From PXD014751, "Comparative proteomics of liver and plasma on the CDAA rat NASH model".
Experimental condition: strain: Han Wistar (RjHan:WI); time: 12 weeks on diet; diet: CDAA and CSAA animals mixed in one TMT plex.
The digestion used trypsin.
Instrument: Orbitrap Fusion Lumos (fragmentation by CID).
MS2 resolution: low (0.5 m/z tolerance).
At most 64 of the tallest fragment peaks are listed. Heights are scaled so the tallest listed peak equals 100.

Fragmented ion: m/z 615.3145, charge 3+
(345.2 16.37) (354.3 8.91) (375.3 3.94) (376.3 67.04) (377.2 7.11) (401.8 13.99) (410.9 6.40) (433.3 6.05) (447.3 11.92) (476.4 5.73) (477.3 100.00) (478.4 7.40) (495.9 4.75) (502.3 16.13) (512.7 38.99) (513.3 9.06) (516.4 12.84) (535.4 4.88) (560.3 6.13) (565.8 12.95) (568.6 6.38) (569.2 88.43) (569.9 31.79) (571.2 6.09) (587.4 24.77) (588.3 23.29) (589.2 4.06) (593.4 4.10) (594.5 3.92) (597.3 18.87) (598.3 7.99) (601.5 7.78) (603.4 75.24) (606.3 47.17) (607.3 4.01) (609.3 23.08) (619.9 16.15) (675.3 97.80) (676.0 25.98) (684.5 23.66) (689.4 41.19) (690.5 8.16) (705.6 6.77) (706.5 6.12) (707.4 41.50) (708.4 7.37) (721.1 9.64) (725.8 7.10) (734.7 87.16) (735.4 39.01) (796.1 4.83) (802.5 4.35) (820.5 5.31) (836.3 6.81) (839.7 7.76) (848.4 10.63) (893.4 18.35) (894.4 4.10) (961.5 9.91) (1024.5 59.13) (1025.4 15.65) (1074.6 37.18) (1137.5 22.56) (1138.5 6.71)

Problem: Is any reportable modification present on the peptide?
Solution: Yes, the peptide carries a TMT 6/10/11-plex tag on the N-terminus, carbamidomethylation on C2 and a TMT 6/10/11-plex tag on K12.

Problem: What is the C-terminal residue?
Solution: Lysine, K.

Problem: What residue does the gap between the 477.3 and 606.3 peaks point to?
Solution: gap=129.0; residue=glutamate (E); residue mass=129.0

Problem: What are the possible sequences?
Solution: [TMT6plex]-SC[Carbamidomethyl]PFDGMITETK[TMT6plex] - 99%

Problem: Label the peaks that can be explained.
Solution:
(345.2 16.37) [?] (354.3 8.91) [y(4)^2+] (375.3 3.94) [?] (376.3 67.04) [y(1)] (377.2 7.11) [y(1) isotope] (401.8 13.99) [?] (410.9 6.40) [y(5)^2+] (433.3 6.05) [?] (447.3 11.92) [b(6)^2+] (476.4 5.73) [y(6)^2+] (477.3 100.00) [y(2)] (478.4 7.40) [y(2) isotope] (495.9 4.75) [y(7)-H2O^2+] (502.3 16.13) [?] (512.7 38.99) [b(7)^2+] (513.3 9.06) [?] (516.4 12.84) [?] (535.4 4.88) [?] (560.3 6.13) [b(8)-H2O^2+] (565.8 12.95) [?] (568.6 6.38) [?] (569.2 88.43) [b(8)^2+] (569.9 31.79) [?] (571.2 6.09) [?] (587.4 24.77) [?] (588.3 23.29) [?] (589.2 4.06) [?] (593.4 4.10) [?] (594.5 3.92) [?] (597.3 18.87) [?] (598.3 7.99) [?] (601.5 7.78) [?] (603.4 75.24) [?] (606.3 47.17) [y(3)] (607.3 4.01) [y(3) isotope] (609.3 23.08) [precursor-H2O^3+] (619.9 16.15) [b(9)^2+] (675.3 97.80) [?] (676.0 25.98) [?] (684.5 23.66) [y(10)^2+ or b(10)^2+] (689.4 41.19) [y(4)-H2O] (690.5 8.16) [y(4)-H2O isotope] (705.6 6.77) [?] (706.5 6.12) [?] (707.4 41.50) [y(4)] (708.4 7.37) [y(4) isotope] (721.1 9.64) [?] (725.8 7.10) [b(11)-H2O^2+] (734.7 87.16) [b(11)^2+] (735.4 39.01) [?] (796.1 4.83) [?] (802.5 4.35) [y(5)-H2O] (820.5 5.31) [y(5)] (836.3 6.81) [b(5)] (839.7 7.76) [?] (848.4 10.63) [?] (893.4 18.35) [b(6)] (894.4 4.10) [b(6) isotope] (961.5 9.91) [?] (1024.5 59.13) [b(7)] (1025.4 15.65) [b(7) isotope] (1074.6 37.18) [?] (1137.5 22.56) [b(8)] (1138.5 6.71) [b(8) isotope]